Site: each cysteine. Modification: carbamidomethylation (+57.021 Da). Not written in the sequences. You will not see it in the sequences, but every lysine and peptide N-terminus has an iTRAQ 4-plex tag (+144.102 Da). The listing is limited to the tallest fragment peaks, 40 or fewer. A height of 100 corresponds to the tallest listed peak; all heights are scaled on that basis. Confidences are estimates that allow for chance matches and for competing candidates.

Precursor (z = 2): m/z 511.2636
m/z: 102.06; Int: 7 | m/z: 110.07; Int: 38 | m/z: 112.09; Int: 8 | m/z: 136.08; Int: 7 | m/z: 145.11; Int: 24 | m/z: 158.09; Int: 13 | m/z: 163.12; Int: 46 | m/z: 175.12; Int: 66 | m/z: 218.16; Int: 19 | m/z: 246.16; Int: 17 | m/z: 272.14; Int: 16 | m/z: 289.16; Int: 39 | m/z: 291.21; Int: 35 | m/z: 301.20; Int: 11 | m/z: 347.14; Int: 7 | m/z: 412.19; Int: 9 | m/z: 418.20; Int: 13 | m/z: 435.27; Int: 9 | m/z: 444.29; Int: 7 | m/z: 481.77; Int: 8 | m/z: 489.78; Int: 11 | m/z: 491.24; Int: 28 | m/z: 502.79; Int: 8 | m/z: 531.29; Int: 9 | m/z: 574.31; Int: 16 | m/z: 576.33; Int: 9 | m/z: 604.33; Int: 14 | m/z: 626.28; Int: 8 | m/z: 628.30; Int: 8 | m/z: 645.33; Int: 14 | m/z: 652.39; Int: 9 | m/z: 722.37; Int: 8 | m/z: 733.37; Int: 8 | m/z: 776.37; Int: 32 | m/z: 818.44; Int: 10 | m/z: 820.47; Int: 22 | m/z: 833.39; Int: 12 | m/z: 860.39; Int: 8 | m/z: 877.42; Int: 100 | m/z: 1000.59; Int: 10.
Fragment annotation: 175.12 y1 | 289.16 y2 | 418.20 y3 | 531.29 y4 | 645.33 y5 | 776.37 y6 | 246.16 b1 | 491.24 b3 | 604.33 b4 | 733.37 b5 | 158.09 y1-NH3 | 272.14 y2-NH3 | 628.30 y5-NH3 | 218.16 a1 | 576.33 a4 | 102.06 imm. E | 112.09 imm. R-NH3 | 145.11 whole tag
Best hit: TMNLENR - 99%
Elemental formula: C38[13C]3H72N13[15N]O14S
Monoisotopic mass: 1020.5144 Da
Precursor mass error: -1.7 ppm
Matched intensity: 46%
Bonds covered: 6 of 6
Precursor neutral mass: 1020.513 Da
Residues the ladder does not order: none

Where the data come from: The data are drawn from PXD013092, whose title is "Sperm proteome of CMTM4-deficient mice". Sample origin: Mus musculus. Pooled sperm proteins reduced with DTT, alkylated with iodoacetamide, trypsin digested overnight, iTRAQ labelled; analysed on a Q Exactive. Experimental condition: material: sperm; itraq mix: Cmtm4 knockout and wild type. Peptides were generated by digestion with trypsin. Acquired on Q Exactive.